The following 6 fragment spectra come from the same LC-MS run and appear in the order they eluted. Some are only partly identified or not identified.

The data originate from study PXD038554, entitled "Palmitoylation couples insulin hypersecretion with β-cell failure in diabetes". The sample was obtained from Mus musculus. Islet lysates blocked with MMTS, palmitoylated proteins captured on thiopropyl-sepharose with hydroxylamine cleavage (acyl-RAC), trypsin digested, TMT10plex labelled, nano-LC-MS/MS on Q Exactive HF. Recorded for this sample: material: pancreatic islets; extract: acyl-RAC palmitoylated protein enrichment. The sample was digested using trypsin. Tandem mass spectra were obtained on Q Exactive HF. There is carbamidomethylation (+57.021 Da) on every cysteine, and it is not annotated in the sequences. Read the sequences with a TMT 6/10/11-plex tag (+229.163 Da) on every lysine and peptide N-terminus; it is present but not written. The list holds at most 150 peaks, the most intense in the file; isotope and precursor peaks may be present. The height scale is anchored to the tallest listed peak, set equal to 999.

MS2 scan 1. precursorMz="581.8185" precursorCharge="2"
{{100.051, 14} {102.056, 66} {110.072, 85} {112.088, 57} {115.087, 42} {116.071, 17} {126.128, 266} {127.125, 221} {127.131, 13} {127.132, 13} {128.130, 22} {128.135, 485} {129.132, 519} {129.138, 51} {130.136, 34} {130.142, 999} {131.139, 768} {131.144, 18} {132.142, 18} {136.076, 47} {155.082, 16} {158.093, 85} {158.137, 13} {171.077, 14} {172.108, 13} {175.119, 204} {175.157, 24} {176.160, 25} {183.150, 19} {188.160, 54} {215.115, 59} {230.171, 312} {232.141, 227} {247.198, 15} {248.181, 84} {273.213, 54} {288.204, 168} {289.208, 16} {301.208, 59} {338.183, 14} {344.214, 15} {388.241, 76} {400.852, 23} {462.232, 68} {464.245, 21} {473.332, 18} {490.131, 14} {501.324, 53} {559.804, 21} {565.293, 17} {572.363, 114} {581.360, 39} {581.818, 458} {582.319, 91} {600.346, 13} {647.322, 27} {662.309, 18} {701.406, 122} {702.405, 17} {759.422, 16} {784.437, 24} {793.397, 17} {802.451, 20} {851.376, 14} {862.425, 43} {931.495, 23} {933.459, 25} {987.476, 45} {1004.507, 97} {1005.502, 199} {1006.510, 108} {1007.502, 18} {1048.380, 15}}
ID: ASLAETEGR
Estimated confidence: firm
Elemental formula: C45[13C]4H84N13[15N]O18 | Calculated mass: 1161.6193 Da | Explained intensity: 80% | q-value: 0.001 | Observed mass: 1161.622 Da
What each peak is: {"130.142": "reporter", "131.139": "reporter", "129.132": "reporter", "128.135": "reporter", "581.818": "precursor++", "230.171": "intact tag", "126.128": "reporter", "232.141": "y2+", "127.125": "reporter", "175.119": "y1+", "701.406": "b5+", "572.363": "b4+", "582.319": "precursor++ isotope", "158.093": "y1-NH3+", "388.241": "b2+", "462.232": "y4+", "102.056": "immonium E", "301.208": "b1+", "215.115": "y2-NH3+", "112.088": "immonium R-NH3", "273.213": "a1+", "501.324": "b3+", "129.138": "reporter", "862.425": "y8+", "130.136": "reporter", "784.437": "b6-H2O+", "931.495": "b7+", "128.130": "reporter", "802.451": "b6+", "131.144": "reporter", "662.309": "y6+", "473.332": "a3+", "132.142": "reporter isotope", "702.405": "b5+ isotope", "127.132": "reporter", "127.131": "reporter"}

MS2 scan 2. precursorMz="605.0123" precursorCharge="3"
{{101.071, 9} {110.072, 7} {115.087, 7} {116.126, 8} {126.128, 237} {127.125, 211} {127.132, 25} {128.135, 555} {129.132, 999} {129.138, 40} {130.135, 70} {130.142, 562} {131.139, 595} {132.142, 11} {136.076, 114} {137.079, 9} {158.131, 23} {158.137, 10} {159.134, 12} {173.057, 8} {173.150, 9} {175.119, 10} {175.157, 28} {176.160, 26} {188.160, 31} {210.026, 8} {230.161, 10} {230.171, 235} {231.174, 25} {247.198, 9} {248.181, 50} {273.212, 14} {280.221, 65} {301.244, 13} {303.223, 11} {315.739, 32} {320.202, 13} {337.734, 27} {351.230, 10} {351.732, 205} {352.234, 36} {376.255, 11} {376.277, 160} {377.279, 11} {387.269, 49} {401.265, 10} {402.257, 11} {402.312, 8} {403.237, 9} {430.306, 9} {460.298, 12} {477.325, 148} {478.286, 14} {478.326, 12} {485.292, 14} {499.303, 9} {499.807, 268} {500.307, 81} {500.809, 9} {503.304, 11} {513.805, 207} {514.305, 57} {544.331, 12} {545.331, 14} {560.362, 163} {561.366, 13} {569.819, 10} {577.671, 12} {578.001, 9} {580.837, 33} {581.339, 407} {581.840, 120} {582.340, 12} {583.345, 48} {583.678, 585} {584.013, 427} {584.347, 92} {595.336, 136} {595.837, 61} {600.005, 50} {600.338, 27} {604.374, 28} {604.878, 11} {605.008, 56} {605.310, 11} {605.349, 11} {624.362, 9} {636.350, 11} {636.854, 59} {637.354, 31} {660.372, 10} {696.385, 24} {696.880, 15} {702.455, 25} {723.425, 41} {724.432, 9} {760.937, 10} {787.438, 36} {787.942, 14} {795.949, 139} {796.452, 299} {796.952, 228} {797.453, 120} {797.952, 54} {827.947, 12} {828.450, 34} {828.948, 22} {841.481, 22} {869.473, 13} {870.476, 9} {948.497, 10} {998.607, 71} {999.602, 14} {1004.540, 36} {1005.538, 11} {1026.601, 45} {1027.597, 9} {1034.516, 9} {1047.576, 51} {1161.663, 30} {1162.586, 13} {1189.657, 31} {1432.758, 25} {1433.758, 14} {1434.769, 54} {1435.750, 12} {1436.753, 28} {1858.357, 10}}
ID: KDVD[Dehydrated]GAYM[Oxidation]TK
Estimated confidence: good
Elemental formula: C72[13C]12H136N15[15N]3O23S | Calculated mass: 1812.0060 Da | Explained intensity: 67% | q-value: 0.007 | Protein's organism: Homo sapiens | Observed mass: 1812.015 Da
What each peak is: {"129.132": "reporter", "131.139": "reporter", "583.678": "precursor-CH4SO+++", "130.142": "reporter", "128.135": "reporter", "584.013": "precursor-CH4SO+++ isotope", "126.128": "reporter", "230.171": "intact tag", "127.125": "reporter", "513.805": "b6++", "351.732": "b2++", "560.362": "y3-CH4SO+", "376.277": "y1+", "477.325": "y2+", "595.336": "b7++", "136.076": "immonium Y", "584.347": "precursor-CH4SO+++ 2nd isotope", "998.607": "a6+", "130.135": "reporter", "595.837": "b7++ isotope", "514.305": "b6++ isotope", "605.008": "precursor+++", "1047.576": "y8-CH4SO+", "1026.601": "b6+", "723.425": "y4-CH4SO+", "129.138": "reporter", "352.234": "b2++ isotope", "1189.657": "b7+", "1161.663": "a7+", "127.132": "reporter", "702.455": "b2+", "231.174": "intact tag isotope", "478.286": "b5++", "561.366": "y3-CH4SO+ isotope", "478.326": "y2+ isotope", "460.298": "y2-NH3+", "132.142": "reporter isotope", "377.279": "y1+ isotope", "948.497": "y7-CH4SO+", "230.161": "y2-H2O++", "401.265": "b3++", "137.079": "immonium Y isotope", "1027.597": "b6+ isotope", "724.432": "y4-CH4SO+ isotope", "624.362": "y3+"}

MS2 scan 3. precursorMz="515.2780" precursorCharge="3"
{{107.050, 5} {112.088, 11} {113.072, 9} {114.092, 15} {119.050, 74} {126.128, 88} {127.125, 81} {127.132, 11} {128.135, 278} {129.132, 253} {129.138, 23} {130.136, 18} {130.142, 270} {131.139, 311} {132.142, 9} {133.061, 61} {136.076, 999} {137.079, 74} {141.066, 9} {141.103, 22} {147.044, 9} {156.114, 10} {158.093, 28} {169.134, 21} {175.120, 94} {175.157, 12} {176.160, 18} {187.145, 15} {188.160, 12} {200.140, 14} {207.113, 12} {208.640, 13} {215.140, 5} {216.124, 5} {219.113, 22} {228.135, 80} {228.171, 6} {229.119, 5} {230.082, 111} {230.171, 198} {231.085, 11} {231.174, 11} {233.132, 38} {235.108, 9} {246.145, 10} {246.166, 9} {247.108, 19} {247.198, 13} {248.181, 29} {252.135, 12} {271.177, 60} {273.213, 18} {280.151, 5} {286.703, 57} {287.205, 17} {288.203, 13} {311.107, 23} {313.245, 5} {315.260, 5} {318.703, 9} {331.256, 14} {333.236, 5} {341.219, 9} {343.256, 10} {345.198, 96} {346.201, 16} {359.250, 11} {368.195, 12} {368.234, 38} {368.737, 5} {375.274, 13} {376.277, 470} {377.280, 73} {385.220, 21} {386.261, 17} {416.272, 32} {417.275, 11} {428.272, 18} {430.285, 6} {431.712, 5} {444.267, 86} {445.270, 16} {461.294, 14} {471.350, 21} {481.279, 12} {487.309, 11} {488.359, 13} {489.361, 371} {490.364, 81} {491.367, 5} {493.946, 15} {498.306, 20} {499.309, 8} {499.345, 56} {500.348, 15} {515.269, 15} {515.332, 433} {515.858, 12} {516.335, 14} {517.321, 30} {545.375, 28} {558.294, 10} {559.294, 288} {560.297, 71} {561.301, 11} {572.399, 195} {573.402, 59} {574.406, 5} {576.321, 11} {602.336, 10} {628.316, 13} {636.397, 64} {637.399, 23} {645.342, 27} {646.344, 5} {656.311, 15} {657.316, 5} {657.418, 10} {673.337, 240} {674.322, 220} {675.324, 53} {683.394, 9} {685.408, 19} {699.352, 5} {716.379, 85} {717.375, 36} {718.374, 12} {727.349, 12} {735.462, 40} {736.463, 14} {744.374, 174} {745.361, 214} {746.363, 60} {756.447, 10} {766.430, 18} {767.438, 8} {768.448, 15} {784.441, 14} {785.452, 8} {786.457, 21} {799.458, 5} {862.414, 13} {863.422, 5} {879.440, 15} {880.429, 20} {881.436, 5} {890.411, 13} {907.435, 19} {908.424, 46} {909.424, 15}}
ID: DVDN[Deamidated]AYM[Oxidation]IK
Estimated confidence: good
Elemental formula: C62[13C]8H112N12[15N]2O22S | Calculated mass: 1542.8005 Da | Explained intensity: 68% | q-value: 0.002 | Protein's organism: Homo sapiens | Observed mass: 1542.812 Da
What each peak is: {"136.076": "immonium Y", "376.277": "y1+", "489.361": "y2+", "131.139": "reporter", "559.294": "b3+", "128.135": "reporter", "130.142": "reporter", "129.132": "reporter", "674.322": "b4+", "745.361": "b5+", "230.171": "intact tag", "572.399": "y3-CH4SO+", "345.198": "b1+", "126.128": "reporter", "444.267": "b2+", "127.125": "reporter", "490.364": "y2+ isotope", "137.079": "immonium Y isotope", "377.280": "y1+ isotope", "560.297": "b3+ isotope", "636.397": "y3+", "746.363": "b5+ isotope", "573.402": "y3-CH4SO+ isotope", "286.703": "y3-CH4SO++", "675.324": "b4+ isotope", "908.424": "b6+", "735.462": "y4-CH4SO+", "416.272": "a2+", "129.138": "reporter", "637.399": "y3+ isotope", "311.107": "internal-YM[Oxidation]", "471.350": "y2-H2O+", "880.429": "a6+", "130.136": "reporter", "287.205": "y3-CH4SO++ isotope", "445.270": "b2+ isotope", "346.201": "b1+ isotope", "656.311": "b4-H2O+", "493.946": "precursor-CH4SO+++", "909.424": "b6+ isotope", "736.463": "y4-CH4SO+ isotope", "890.411": "b6-H2O+", "727.349": "b5-H2O+", "207.113": "internal-AY-CO", "417.275": "a2+ isotope", "359.250": "y1-NH3+", "231.174": "intact tag isotope", "127.132": "reporter", "561.301": "b3+ 2nd isotope", "235.108": "internal-AY", "132.142": "reporter isotope", "318.703": "y3++", "799.458": "y4+", "574.406": "y3-CH4SO+ 2nd isotope", "881.436": "a6+ isotope", "491.367": "y2+ 2nd isotope", "657.316": "b4-H2O+ isotope"}

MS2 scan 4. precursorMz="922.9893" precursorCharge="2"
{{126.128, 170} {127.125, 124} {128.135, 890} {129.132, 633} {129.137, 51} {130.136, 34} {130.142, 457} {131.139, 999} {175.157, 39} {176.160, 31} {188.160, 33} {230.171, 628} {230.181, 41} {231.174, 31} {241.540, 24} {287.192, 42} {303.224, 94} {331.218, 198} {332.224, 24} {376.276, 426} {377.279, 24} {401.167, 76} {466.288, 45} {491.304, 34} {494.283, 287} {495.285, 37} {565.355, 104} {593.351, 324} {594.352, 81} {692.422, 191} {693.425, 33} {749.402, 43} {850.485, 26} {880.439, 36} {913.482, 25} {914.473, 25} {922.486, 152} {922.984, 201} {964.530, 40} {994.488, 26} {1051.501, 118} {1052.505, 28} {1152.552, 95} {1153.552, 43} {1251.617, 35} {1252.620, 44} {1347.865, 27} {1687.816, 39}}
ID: TYVVTGNMGSNDK via the M+1 peak
Estimated confidence: firm
Elemental formula: C73[13C]8H132N18[15N]2O26S | Calculated mass: 1842.9551 Da | Explained intensity: 95% | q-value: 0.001 | Protein's organism: Homo sapiens | Observed mass: 1843.964 Da (M+1 peak)
What each peak is: {"131.139": "reporter", "128.135": "reporter", "129.132": "reporter", "230.171": "intact tag", "130.142": "reporter", "376.276": "y1+", "593.351": "b3+", "494.283": "b2+", "922.984": "precursor++ isotope", "331.218": "b1+", "692.422": "b4+", "126.128": "reporter", "922.486": "precursor++", "127.125": "reporter", "1051.501": "y8+", "565.355": "a3+", "1152.552": "y9+", "303.224": "a1+", "594.352": "b3+ isotope", "129.137": "reporter", "466.288": "a2+", "1252.620": "y10+ isotope", "749.402": "y5+", "1153.552": "y9+ isotope", "964.530": "b7+", "495.285": "b2+ isotope", "880.439": "y6+", "1251.617": "y10+", "130.136": "reporter", "491.304": "y2+", "693.425": "b4+ isotope", "231.174": "intact tag isotope", "1052.505": "y8+ isotope", "850.485": "b6+", "994.488": "y7+", "913.482": "precursor-H2O++", "377.279": "y1+ isotope", "332.224": "b1+ isotope"}

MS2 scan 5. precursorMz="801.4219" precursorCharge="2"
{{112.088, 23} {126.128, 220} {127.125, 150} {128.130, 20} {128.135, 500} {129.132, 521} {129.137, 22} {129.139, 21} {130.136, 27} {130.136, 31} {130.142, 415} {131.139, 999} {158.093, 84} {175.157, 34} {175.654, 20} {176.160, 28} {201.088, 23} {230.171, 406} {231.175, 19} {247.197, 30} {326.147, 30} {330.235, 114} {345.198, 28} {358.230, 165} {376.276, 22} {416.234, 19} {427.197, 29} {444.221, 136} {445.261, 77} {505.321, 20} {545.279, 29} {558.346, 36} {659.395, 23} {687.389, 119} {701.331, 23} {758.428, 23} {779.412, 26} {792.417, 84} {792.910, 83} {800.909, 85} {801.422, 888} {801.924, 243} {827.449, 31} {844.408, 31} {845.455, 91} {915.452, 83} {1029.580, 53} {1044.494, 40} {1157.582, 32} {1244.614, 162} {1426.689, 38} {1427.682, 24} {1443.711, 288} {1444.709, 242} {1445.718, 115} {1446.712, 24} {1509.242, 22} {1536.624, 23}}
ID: QSLEASLAETE[Dehydrated]GR
Estimated confidence: tentative
Also possible: QSLEASLAET[Dehydrated]EGR, speculative
The fragments leave the site open.
Observed mass: 1600.829 Da
What each peak is for the first candidate: {"131.139": "reporter", "801.422": "precursor++", "129.132": "reporter", "128.135": "reporter", "130.142": "reporter", "230.171": "intact tag", "801.924": "precursor++ isotope", "126.128": "reporter", "358.230": "b1+", "1244.614": "y12+", "127.125": "reporter", "444.221": "y4+", "687.389": "b4+", "330.235": "a1+", "845.455": "b6+", "792.417": "precursor-H2O++", "158.093": "y1-NH3+", "915.452": "y9+", "445.261": "b2+", "1029.580": "b8+", "1044.494": "y10+", "558.346": "b3+", "1157.582": "y11+", "827.449": "b6-H2O+", "130.136": "reporter", "326.147": "y3-NH3+", "427.197": "y4-NH3+", "130.136": "reporter", "659.395": "a4+", "758.428": "b5+", "112.088": "immonium R-NH3", "201.088": "internal-EA", "129.137": "reporter", "129.139": "reporter", "128.130": "reporter", "231.175": "intact tag isotope"}

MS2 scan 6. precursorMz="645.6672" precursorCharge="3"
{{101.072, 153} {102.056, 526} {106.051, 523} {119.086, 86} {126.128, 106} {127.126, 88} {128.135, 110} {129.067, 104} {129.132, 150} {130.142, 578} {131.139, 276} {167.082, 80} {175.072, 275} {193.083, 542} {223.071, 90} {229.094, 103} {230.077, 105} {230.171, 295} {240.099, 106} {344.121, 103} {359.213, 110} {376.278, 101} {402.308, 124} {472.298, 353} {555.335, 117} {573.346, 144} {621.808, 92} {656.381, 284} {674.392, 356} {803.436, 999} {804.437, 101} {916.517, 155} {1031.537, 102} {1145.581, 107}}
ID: ELTTEIDNNIEQISS
Estimated confidence: firm
Elemental formula: C78[13C]4H136N19[15N]O33 | Calculated mass: 1933.9683 Da | Explained intensity: 90% | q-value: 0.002 | Protein's organism: Homo sapiens | Observed mass: 1933.980 Da
What each peak is: {"803.436": "b5+", "130.142": "reporter", "193.083": "y2+", "102.056": "immonium E", "106.051": "y1+", "674.392": "b4+", "472.298": "b2+", "230.171": "intact tag", "656.381": "b4-H2O+", "131.139": "reporter", "175.072": "y2-H2O+", "916.517": "b6+", "101.072": "immonium Q", "129.132": "reporter", "573.346": "b3+", "555.335": "b3-H2O+", "128.135": "reporter", "359.213": "b1+", "1145.581": "b8+", "126.128": "reporter", "230.077": "internal-DN", "344.121": "internal-DNN", "229.094": "internal-NN", "1031.537": "b7+", "804.437": "b5+ isotope", "127.126": "reporter"}